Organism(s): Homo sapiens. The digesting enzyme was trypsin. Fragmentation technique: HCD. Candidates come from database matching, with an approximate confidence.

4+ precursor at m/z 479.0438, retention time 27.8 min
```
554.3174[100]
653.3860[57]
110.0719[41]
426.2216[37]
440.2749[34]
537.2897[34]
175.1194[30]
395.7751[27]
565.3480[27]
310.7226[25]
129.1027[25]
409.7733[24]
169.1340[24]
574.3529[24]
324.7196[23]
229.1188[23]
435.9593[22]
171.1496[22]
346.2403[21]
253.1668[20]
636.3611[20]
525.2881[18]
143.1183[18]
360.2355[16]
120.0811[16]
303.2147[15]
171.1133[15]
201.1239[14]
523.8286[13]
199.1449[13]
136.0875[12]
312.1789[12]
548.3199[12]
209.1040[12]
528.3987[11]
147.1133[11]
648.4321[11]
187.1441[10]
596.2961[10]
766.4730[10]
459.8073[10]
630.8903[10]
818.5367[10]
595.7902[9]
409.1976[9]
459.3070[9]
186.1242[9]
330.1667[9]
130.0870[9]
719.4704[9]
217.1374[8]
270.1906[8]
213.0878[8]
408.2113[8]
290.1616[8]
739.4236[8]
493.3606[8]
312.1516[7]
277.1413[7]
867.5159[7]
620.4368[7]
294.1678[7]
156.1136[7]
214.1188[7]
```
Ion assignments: 147.1133 (y1 +K), 303.2147 (y2 +R), 440.2749 (y3 +H), 554.3174 (y4 +N), 653.3860 (y5 +V), 766.4730 (y6 +L), 867.5159 (y7 +T), 548.3199 (y9^2 +VE), 270.1906 (b2 +LR), 648.4321 (b5 +KLH), 324.7196 (b5^2), 719.4704 (b6 +A), 360.2355 (b6^2), 818.5367 (b7 +V), 409.7733 (b7^2), 459.3070 (b8^2 +V), 523.8286 (b9^2 +E), 574.3529 (b10^2 +T), 630.8903 (b11^2 +L), 129.1027 (y1-H2O), 130.0870 (y1-NH3), 537.2897 (y4-NH3), 636.3611 (y5-NH3), 253.1668 (b2-NH3), 493.3606 (b4-H2O), 565.3480 (b10-H2O^2), 620.4368 (a5), 143.1183 (AV-CO internal), 171.1133 (AV internal), 171.1496 (VV-CO internal), 186.1242 (VN-CO internal), 199.1449 (VV internal), 201.1239 (VE-CO internal), 209.1040 (HA internal), 214.1188 (VN internal), 229.1188 (VE internal), 294.1678 (HR internal), 330.1667 (VET internal), 408.2113 (NHR internal), 110.0719 (imm. H), 459.8073 (b8^2+i)
Proposed sequence: LRKLHAVVETLVNHRK (prob. 99%)
Molecular formula: C85H149N29O21
Intensity explained: 68%
Protein: Sorting nexin-1 (SNX1, Q13596)
Observed mass: 1912.146 Da